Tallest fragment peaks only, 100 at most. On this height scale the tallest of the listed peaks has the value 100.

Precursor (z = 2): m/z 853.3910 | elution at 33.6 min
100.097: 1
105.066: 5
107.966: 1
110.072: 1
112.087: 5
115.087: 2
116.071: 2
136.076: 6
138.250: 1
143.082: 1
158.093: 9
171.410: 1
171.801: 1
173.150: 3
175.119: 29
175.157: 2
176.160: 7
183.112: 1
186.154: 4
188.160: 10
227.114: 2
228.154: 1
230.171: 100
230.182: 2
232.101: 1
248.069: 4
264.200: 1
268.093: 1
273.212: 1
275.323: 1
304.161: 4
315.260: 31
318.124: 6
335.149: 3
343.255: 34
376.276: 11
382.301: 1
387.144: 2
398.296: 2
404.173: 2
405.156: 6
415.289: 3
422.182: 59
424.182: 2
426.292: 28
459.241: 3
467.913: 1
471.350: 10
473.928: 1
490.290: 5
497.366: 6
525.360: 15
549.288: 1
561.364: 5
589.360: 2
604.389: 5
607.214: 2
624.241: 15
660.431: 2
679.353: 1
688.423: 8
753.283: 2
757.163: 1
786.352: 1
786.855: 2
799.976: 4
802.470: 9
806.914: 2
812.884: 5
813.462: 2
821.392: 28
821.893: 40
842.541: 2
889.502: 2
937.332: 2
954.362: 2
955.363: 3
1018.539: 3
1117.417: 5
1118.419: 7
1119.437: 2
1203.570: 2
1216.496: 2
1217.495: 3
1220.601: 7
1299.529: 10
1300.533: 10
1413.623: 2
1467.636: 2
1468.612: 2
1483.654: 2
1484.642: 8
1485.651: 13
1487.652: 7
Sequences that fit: {"[TMT6plex]-LM[Oxidation]VYNSESDSC[Carbamidomethyl]R": "almost certain, 99%"}
Formula: C66[13C]4H113N18[15N]O26S2
Theoretical neutral mass: 1704.7650 Da
Mass error: +1.4 ppm
Backbone bonds with an ion: 9 of 11
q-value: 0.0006
Source protein: Golgi reassembly-stacking protein 1 (Gorasp1, Q91X51)
Protein positions: 162-173
Species: Mus musculus
Precursor neutral mass: 1704.767 Da
Order taken from the database: N5-S6, S8-D9
Interpreted peaks:
112.09 → R-NH3 immonium
136.08 → Y immonium
158.09 → y1-NH3+
175.12 → y1+
230.17 → cleaved tag
315.26 → a1+
318.12 → y2-NH3+
335.15 → y2+
343.26 → b1+
404.17 → y3-H2O+
405.16 → y3-NH3+
422.18 → y3+
426.29 → b2-CH4SO+
490.29 → b2+
525.36 → b3-CH4SO+
561.36 → a3+
589.36 → b3+
607.21 → y5-NH3+
624.24 → y5+
688.42 → b4-CH4SO+
753.28 → y6+
802.47 → b5-CH4SO+
821.39 → precursor-CH4SO++
821.89 → precursor-CH4SO++ isotope
889.50 → b6-CH4SO+
937.33 → y8-NH3+
954.36 → y8+
955.36 → y8+ isotope
1018.54 → b7-CH4SO+
1117.42 → y9+
1118.42 → y9+ isotope
1216.50 → y10+
1217.50 → y10+ isotope
1220.60 → b9-CH4SO+
1299.53 → y11-CH4SO+
1300.53 → y11-CH4SO+ isotope

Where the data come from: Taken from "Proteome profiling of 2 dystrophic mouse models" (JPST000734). The sample was obtained from Mus musculus. Sample conditions: strain: C57BL/6 background; material: tibialis anterior muscle; health: mixed: healthy and Duchenne muscular dystrophy models; time: 16 weeks of age; multiplexed genotypes: wild type, mdx, mdx52 (3 mice each); fraction: IEF fraction 39. Proteolysis: trypsin. The peptide ions were fragmented by HCD; the mass spectrometer was Q Exactive.